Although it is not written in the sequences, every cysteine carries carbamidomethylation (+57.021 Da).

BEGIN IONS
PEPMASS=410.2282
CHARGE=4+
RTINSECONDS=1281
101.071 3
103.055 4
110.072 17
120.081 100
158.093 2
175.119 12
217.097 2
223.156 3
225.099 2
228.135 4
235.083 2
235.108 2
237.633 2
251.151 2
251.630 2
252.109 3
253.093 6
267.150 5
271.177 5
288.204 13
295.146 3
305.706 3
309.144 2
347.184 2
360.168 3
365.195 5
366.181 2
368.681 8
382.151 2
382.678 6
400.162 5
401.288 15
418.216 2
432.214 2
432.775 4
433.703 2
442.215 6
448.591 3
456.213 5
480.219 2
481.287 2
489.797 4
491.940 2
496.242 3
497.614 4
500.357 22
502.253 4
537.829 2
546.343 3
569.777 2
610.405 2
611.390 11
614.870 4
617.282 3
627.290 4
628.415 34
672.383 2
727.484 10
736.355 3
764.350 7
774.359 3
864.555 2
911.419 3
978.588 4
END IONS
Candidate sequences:
* FFDHINHVQVILR	near certain
Formula: C77H116N22O18
Mass error: -0.1 ppm
Intensity explained: 81%
Cleavages seen: 12 of 12
Protein match: Ribosome hibernation promoting factor (VC_2530, H9L4N9)
Position in protein: 30-42
Organism: Vibrio cholerae
Stretches of unproven order: none
Marked peaks: 175.119 [y1+], 288.204 [y2+], 401.288 [y3+], 500.357 [y4+], 628.415 [y5+], 727.484 [y6+], 432.775 [y7++], 978.588 [y8+], 489.797 [y8++], 546.343 [y9++], 614.870 [y10++], 672.383 [y11++], 448.591 [y11+++], 497.614 [y12+++], 295.146 [b2+], 774.359 [b6+], 911.419 [b7+], 456.213 [b7++], 569.777 [b9++], 158.093 [y1-NH3+], 271.177 [y2-NH3+], 611.390 [y5-NH3+], 481.287 [y8-NH3++], 537.829 [y9-NH3++], 267.150 [a2+], 223.156 [internal-HI-CO], 225.099 [internal-DH-CO], 228.135 [internal-IN], 251.151 [internal-HI], 252.109 [internal-NH], 253.093 [internal-DH], 365.195 [internal-HIN], 366.181 [internal-DHI], 400.162 [internal-FDH], 480.219 [internal-DHIN], 502.253 [internal-HINH], 101.071 [imm(Q)], 110.072 [imm(H)], 120.081 [imm(F)]

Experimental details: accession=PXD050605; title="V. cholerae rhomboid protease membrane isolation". The sample is from Vibrio cholerae O1 biovar El Tor str. N16961. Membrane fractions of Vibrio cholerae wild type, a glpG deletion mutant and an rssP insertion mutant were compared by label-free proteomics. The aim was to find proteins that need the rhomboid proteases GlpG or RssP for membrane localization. Enzyme: trypsin. Instrument of acquisition: Orbitrap Fusion Lumos.